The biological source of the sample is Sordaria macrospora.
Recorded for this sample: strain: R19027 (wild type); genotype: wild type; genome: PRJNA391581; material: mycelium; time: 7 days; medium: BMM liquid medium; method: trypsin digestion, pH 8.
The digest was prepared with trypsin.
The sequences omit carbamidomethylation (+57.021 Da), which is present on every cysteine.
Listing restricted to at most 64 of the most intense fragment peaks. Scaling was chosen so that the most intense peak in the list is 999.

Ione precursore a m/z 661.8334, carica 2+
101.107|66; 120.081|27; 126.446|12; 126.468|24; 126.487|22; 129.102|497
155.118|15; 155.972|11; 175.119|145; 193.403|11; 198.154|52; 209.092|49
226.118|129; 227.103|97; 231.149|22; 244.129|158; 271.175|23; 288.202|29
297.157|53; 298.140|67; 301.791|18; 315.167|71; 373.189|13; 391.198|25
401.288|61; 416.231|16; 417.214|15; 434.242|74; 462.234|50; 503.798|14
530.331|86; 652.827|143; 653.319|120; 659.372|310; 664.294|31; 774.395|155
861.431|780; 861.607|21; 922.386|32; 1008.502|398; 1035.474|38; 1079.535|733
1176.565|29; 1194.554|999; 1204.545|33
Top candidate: KDAFSDEEIIR, 99%
Chemical formula: C57H91N15O21
Theoretical neutral mass: 1321.6514 Da
Precursor error: +0.6 ppm
Backbone bonds with an ion: 10 of 10
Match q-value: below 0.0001
Organism: Sordaria macrospora
Measured neutral mass: 1321.652 Da
Stretches of unproven order: none
Identified fragments: 101.11 (a1+) | 120.08 (imm F) | 175.12 (y1+) | 226.12 (b2-H2O+) | 227.10 (b2-NH3+) | 244.13 (b2+) | 271.18 (y2-NH3+) | 288.20 (y2+) | 297.16 (b3-H2O+) | 298.14 (b3-NH3+) | 315.17 (b3+) | 401.29 (y3+) | 434.24 (a4+) | 462.23 (b4+) | 530.33 (y4+) | 652.83 (p-H2O++) | 653.32 (p-NH3++) | 659.37 (y5+) | 664.29 (b6+) | 774.40 (y6+) | 861.43 (y7+) | 922.39 (b8+) | 1008.50 (y8+) | 1035.47 (b9+) | 1079.54 (y9+) | 1176.57 (y10-H2O+) | 1194.55 (y10+)